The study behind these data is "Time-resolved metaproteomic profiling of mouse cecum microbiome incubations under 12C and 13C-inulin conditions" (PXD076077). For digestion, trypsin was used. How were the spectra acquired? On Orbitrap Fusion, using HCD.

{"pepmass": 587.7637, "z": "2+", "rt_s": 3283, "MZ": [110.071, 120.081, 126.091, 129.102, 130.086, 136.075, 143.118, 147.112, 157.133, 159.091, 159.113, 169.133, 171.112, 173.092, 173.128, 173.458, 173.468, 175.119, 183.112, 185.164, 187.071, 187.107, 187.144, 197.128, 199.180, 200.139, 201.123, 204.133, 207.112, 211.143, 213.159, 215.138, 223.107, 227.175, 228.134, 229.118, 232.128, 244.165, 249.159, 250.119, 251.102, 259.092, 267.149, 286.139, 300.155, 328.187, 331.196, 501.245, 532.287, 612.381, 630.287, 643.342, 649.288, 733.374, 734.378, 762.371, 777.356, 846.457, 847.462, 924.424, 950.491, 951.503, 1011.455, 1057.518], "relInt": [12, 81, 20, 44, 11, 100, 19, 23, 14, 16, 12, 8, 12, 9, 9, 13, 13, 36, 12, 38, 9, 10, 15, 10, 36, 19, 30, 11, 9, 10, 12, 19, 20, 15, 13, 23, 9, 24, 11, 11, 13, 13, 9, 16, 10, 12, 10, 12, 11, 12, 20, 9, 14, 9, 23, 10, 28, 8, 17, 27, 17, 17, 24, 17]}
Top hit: YSFFEYYR (confident, 99%)
Modified residues: none | Formula: C59H71N11O15 | Monoisotopic mass: 1173.5131 Da | Error: -0.2 ppm | Explained intensity: 31% | Bond coverage: 6 of 7 | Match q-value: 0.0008 | Measured neutral mass: 1173.513 Da
Annotated peaks:
* 175.119 = y1
* 501.245 = y3
* 630.287 = y4
* 777.356 = y5
* 924.424 = y6
* 1011.455 = y7
* 251.102 = b2
* 223.107 = a2
* 120.081 = F immonium
* 136.075 = Y immonium